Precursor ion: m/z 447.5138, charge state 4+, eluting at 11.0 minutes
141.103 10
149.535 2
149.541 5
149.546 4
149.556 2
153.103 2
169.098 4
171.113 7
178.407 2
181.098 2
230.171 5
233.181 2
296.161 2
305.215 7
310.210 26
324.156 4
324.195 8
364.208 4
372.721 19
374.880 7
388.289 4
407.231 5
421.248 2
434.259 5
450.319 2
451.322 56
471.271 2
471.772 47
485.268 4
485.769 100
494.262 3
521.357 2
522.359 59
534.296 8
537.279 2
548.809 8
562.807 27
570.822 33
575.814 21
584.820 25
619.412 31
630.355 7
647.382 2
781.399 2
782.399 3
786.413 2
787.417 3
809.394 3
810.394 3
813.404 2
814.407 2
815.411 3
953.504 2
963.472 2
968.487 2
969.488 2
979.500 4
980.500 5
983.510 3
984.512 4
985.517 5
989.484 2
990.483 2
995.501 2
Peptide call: [TMTpro]-EGRPPEPTPAK[TMTpro] [0.99]
Modified residues: a TMTpro tag on the N-terminus and a TMTpro tag on K11 | Error: +1.5 ppm | Share of listed intensity explained: 63% | Backbone bonds with an ion: 9 of 10 | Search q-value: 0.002 | Taxon: Homo sapiens | Observed mass: 1786.026 Da
Marked peaks:
141.103 10 internal-PA-28
149.535 2 unknown
149.541 5 unknown
149.546 4 unknown
149.556 2 unknown
153.103 2 unknown
169.098 4 internal-PA
171.113 7 unknown
178.407 2 unknown
181.098 2 unknown
230.171 5 unknown
233.181 2 unknown
296.161 2 internal-PTP
305.215 7 cleaved tag
310.210 26 y3^2+
324.156 4 internal-PPE
324.195 8 b3^2+
364.208 4 b4-17^2+
372.721 19 b4^2+
374.880 7 unknown
388.289 4 unknown
407.231 5 unknown
421.248 2 b5^2+
434.259 5 b1
450.319 2 unknown
451.322 56 y1
471.271 2 unknown
471.772 47 unknown
485.268 4 unknown
485.769 100 b6^2+
494.262 3 unknown
521.357 2 unknown
522.359 59 y2
534.296 8 b7^2+
537.279 2 unknown
548.809 8 unknown
562.807 27 unknown
570.822 33 unknown
575.814 21 b8-18^2+
584.820 25 b8^2+
619.412 31 y3
630.355 7 b3-17
647.382 2 b3
781.399 2 unknown
782.399 3 unknown
786.413 2 unknown
787.417 3 unknown
809.394 3 unknown
810.394 3 unknown
813.404 2 unknown
814.407 2 unknown
815.411 3 unknown
953.504 2 b6-17
963.472 2 unknown
968.487 2 unknown
969.488 2 unknown
979.500 4 unknown
980.500 5 unknown
983.510 3 unknown
984.512 4 unknown
985.517 5 unknown
989.484 2 unknown
990.483 2 unknown
995.501 2 unknown

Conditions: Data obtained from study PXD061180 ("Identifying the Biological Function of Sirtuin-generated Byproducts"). The sample originates from Homo sapiens. Protein digestion was performed with trypsin. Fragmentation by HCD; spectra measured on Orbitrap Fusion Lumos.